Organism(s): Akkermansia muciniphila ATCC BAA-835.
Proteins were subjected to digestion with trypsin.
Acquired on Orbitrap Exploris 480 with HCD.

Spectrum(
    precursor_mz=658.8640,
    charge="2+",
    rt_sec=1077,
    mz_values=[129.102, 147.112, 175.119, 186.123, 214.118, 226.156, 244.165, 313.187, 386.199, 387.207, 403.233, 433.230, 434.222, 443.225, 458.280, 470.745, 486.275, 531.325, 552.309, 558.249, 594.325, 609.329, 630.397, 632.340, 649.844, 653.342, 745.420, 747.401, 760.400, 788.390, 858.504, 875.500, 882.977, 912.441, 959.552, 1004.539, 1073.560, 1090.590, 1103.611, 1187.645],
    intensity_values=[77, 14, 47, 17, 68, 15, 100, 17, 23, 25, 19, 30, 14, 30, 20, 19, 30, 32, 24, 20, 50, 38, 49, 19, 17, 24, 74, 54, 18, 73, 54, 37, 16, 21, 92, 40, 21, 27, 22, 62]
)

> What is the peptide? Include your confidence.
{"VNVEKGVEFAPK": "99%"}

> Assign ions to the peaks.
y1	147.112
y2	244.165
y7	747.401
y8	875.500
y9	1004.539
y10	1103.611
y10(2+)	552.309
y11(2+)	609.329
b2	214.118
b3	313.187
b10	1073.560
y1-H2O	129.102
y2-H2O	226.156
a2	186.123
Another precursor seems to contribute: KGKDGSSQPMTLDVKLDR/3 at m/z 659.01, with y1 175.119, y3 403.233, y4 531.325, y5 630.397, y6 745.420, b8 788.390, y7 858.504, y8 959.552, y9 1090.590, y10 1187.645